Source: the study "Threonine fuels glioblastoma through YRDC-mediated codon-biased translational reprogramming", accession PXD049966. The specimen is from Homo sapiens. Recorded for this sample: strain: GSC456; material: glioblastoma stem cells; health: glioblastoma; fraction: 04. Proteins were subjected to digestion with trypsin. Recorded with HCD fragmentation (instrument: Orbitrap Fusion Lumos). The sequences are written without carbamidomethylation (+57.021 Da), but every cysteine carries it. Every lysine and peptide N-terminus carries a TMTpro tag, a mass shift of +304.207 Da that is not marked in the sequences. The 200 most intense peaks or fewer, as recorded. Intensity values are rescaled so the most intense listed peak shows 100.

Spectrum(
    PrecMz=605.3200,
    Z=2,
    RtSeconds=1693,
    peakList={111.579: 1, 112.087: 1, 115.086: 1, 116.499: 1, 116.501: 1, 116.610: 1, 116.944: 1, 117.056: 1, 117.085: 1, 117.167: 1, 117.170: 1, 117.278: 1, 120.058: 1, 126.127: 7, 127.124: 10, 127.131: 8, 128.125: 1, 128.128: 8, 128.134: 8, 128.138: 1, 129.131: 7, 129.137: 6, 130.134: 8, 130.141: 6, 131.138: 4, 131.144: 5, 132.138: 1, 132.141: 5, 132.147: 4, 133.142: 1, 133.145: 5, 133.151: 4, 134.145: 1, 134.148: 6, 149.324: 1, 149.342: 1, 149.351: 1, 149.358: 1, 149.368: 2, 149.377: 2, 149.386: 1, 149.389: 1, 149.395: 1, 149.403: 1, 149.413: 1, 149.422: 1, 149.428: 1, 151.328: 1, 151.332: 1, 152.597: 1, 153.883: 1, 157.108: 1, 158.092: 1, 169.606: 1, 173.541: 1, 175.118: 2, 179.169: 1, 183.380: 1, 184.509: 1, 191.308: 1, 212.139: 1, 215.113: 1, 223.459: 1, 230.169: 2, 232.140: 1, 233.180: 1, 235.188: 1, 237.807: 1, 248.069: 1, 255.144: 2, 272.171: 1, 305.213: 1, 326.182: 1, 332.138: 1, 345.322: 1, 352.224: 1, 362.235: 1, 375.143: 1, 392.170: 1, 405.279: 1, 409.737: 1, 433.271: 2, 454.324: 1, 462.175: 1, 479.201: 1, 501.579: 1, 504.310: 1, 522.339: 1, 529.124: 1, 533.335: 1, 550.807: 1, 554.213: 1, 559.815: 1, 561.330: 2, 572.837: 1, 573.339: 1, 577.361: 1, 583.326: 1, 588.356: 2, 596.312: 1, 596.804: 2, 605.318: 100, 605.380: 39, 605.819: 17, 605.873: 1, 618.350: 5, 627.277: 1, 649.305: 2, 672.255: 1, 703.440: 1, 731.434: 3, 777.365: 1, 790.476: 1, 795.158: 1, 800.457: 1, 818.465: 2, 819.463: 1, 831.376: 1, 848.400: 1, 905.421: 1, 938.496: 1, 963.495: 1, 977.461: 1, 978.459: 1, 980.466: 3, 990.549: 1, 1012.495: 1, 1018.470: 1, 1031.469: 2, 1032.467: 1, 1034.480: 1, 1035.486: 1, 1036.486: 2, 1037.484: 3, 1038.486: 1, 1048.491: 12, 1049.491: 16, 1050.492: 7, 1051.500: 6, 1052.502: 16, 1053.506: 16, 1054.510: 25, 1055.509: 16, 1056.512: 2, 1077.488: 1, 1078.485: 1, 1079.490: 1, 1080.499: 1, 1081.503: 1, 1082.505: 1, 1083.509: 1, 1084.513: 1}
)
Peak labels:
- 112.087: imm. R-NH3
- 126.127: tag reporter
- 127.124: tag reporter
- 127.131: tag reporter
- 128.125: tag reporter
- 128.128: tag reporter
- 128.134: tag reporter
- 128.138: tag reporter
- 129.131: tag reporter
- 129.137: tag reporter
- 130.134: tag reporter
- 130.141: tag reporter
- 131.138: tag reporter
- 131.144: tag reporter
- 132.138: tag reporter
- 132.141: tag reporter
- 132.147: tag reporter
- 133.142: tag reporter
- 133.145: tag reporter
- 133.151: tag reporter
- 134.145: tag reporter
- 134.148: tag reporter
- 157.108: y1-H2O
- 158.092: y1-NH3
- 175.118: y1
- 215.113: y2-NH3
- 232.140: y2
- 305.213: tag ion
- 362.235: b1
- 375.143: y3-NH3
- 392.170: y3
- 405.279: a2
- 433.271: b2
- 462.175: y4-NH3
- 479.201: y4
- 533.335: a3
- 561.330: b3
- 596.312: precursor-H2O²⁺
- 596.804: precursor-NH3²⁺
- 605.318: precursor²⁺
- 605.819: precursor²⁺ isotope
- 618.350: b4
- 649.305: y6
- 703.440: a5
- 731.434: b5
- 777.365: y7
- 790.476: a6
- 800.457: b6-H2O
- 818.465: b6
- 819.463: b6 isotope
- 831.376: y8-NH3
- 848.400: y8
Best candidate: GAQGISCGR
Match probability: 99%
Other candidates: none close
Precursor mass error: -0.2 ppm
Matched intensity: 54%
Cleavages seen: 8 of 8
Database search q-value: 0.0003
Taxon: Homo sapiens
Measured neutral mass: 1208.625 Da
Residues the ladder does not order: none